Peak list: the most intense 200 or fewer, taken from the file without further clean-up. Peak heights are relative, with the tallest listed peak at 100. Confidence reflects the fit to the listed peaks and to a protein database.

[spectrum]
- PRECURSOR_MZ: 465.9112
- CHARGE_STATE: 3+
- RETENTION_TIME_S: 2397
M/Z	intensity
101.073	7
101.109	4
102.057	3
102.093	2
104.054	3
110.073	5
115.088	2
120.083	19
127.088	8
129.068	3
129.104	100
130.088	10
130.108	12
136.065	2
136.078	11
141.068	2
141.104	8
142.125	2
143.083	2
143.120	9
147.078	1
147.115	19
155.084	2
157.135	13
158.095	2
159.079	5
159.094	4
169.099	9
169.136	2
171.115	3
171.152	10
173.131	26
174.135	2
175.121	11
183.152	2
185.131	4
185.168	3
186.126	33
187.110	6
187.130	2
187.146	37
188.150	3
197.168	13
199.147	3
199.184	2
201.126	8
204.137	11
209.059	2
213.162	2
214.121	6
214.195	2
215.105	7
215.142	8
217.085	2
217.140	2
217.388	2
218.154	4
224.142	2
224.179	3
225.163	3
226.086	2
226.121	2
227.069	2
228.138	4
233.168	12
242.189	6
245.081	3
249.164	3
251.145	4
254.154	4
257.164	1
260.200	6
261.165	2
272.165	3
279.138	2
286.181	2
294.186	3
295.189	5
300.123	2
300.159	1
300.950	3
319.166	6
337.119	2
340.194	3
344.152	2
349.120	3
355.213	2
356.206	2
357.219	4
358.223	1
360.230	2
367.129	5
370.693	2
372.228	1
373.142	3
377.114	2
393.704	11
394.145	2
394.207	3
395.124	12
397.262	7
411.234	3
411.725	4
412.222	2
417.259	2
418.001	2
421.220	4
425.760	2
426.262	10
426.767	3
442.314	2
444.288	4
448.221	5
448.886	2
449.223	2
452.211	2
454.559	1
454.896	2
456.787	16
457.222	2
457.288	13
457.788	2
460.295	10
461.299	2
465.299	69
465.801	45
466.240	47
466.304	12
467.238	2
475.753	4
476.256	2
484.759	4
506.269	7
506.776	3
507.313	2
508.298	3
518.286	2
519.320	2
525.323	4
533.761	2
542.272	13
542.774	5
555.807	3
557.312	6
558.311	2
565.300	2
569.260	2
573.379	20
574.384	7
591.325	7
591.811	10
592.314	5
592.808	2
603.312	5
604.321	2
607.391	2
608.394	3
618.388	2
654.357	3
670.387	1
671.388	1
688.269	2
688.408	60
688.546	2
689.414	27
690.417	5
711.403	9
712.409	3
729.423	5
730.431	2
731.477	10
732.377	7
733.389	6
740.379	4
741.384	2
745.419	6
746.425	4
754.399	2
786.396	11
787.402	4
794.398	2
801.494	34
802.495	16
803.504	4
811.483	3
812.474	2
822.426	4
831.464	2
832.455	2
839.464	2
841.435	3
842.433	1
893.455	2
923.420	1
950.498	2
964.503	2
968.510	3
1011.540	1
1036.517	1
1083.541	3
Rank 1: NVVDEQWQHIK
ID confidence: 99%
Other possibilities: none close
Mods: none
Elemental formula: C62H94N18O19
Theoretical neutral mass: 1394.6943 Da
Matched intensity: 23%
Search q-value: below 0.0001
Measured neutral mass: 1394.712 Da
Residues whose order the peaks leave open: N1-V2
Marked peaks: 129.104 [y1-H2O] | 186.126 [a2] | 147.115 [y1] | 542.272 [y8 2+] | 130.108 [y1-H2O isotope] | 591.811 [y9 2+] | 130.088 [y1-NH3] | 711.403 [y5] | 397.262 [y3] | 101.073 [immonium Q] | 214.121 [b2] | 242.189 [y2-H2O] | 260.200 [y2] | 542.774 [y8 2+ isotope] | 592.314 [y9 2+ isotope] | 110.073 [immonium H] | 475.753 [y7-H2O 2+] | 525.323 [y4] | 159.094 [immonium W] | 101.109 [immonium K] | 411.725 [y6-NH3 2+] | 484.759 [y7 2+] | 102.057 [immonium E] | 508.298 [y4-NH3] | 968.510 [y7] | 1083.541 [y8] | 712.409 [y5 isotope] | 839.464 [y6] | 476.256 [y7-H2O 2+ isotope] | 507.313 [y4-H2O] | 412.222 [y6-NH3 2+ isotope] | 187.130 [a2 isotope] | 533.761 [y8-NH3 2+] | 356.206 [y5 2+] | 950.498 [y7-H2O]

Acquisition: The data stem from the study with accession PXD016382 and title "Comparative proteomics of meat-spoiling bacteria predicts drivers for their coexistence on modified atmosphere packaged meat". Recorded for this sample: material: bacterial cells; medium: meat simulation medium; time: exponential growth phase. Digest: trypsin. The spectra come from Q Exactive HF-X, and fragmentation was by HCD.